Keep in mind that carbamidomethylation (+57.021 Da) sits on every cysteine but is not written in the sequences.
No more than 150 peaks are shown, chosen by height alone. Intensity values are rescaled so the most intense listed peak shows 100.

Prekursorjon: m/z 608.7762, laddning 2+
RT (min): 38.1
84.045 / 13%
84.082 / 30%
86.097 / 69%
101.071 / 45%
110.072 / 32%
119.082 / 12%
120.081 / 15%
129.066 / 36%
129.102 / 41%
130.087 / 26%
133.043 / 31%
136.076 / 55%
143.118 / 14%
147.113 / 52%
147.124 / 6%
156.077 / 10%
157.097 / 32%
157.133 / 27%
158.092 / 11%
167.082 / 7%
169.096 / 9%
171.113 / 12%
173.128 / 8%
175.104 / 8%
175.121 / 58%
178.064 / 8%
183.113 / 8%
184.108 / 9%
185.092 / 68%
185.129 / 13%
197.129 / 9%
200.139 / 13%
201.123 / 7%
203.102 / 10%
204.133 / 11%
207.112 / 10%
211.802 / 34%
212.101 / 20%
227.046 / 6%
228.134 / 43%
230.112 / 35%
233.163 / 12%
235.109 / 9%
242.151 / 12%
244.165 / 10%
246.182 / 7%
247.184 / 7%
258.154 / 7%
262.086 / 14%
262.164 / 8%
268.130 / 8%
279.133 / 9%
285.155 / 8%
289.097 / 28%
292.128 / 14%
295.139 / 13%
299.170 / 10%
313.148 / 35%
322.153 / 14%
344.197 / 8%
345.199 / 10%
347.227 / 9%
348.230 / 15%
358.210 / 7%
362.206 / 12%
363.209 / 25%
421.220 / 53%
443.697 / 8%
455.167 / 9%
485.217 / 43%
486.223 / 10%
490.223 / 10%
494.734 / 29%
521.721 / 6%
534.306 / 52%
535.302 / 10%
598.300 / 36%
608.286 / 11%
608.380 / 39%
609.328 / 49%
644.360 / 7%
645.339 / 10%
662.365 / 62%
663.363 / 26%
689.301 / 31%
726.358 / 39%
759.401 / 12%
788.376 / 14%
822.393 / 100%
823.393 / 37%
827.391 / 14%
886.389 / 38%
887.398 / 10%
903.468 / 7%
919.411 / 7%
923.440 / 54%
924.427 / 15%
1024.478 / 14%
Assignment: GATTCQLYM[+15.9949]R
ID confidence: 0.75
Other possibilities: GATTCQIYM[+15.9949]R - 0.20
Precursor neutral mass: 1215.538 Da
Peak assignments (top candidate): y1 (175.121), y2 (322.153), y3 (485.217), y4 (598.300), y5 (726.358), y6 (886.389), y6++ (443.697), b2 (129.066), b3 (230.112), y1-NH3 (158.092), y2-CH4SO (258.154), y3-CH4SO (421.220), y4-CH4SO (534.306), y5-CH4SO (662.365), y6-CH4SO (822.393), y7-CH4SO (923.440), y8-CH4SO (1024.478), b3-H2O (212.101), b4-H2O (313.148), a2 (101.071), imm Q-NH3 (84.045), imm L/I (86.097), imm C(cam) (133.043), imm Y (136.076), y3 isotope (486.223), y4-CH4SO isotope (535.302), y5-CH4SO isotope (663.363), y6-CH4SO isotope (823.393), y6 isotope (887.398)
Looks chimeric with: GAVAMVGCNNPK (2+, m/z 609.29): y1 (147.113), b3 (228.134), y2 (244.165), b4 (299.170), y3 (358.210), y6 (689.301), y7 (788.376), y8 (919.411)

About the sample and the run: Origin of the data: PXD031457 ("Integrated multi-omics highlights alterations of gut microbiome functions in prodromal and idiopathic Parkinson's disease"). Sample conditions: organism: human gut metagenome; material: feces. The digest was prepared with trypsin. The measurements were made on Q Exactive HF.